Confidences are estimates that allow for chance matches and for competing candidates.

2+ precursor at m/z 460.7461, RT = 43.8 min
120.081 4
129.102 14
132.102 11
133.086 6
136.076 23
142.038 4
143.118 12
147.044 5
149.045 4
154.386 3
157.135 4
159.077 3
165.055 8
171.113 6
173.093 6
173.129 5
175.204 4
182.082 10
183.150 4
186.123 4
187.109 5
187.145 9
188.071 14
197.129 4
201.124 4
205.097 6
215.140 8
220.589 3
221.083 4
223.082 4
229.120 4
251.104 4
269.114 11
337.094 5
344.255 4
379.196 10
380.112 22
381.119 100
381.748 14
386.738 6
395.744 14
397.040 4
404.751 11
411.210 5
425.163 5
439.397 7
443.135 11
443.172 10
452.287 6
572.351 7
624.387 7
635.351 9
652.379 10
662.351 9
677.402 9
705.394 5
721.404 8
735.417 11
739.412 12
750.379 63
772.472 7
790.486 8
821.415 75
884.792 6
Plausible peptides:
  VAERPVSY - high
Modified residues: none | Formula: C41H65N11O13 | Explained intensity: 36% | Bond coverage: 4 of 7 | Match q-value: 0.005 | Order not fixed by the main ion series: E3-V6
Fragment annotation: 821.415: y7, 750.379: y6, 136.076: imm. Y, 143.118: a2, 739.412: b7, 269.114: y2, 182.082: y1, 652.379: b6, 635.351: b6-NH3, 721.404: b7-H2O, 624.387: a6, 171.113: b2, 411.210: y7++, 251.104: y2-H2O

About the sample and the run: In terms of species, the sample is from Homo sapiens. Sample details: material: primary tumor tissue (colon); clinical group: colorectal signet ring cell carcinoma; extract: HLA class I peptides (W6/32 immunoprecipitation). Take into account that no protease digestion was applied to these peptides. The spectra were recorded on Orbitrap Ascend.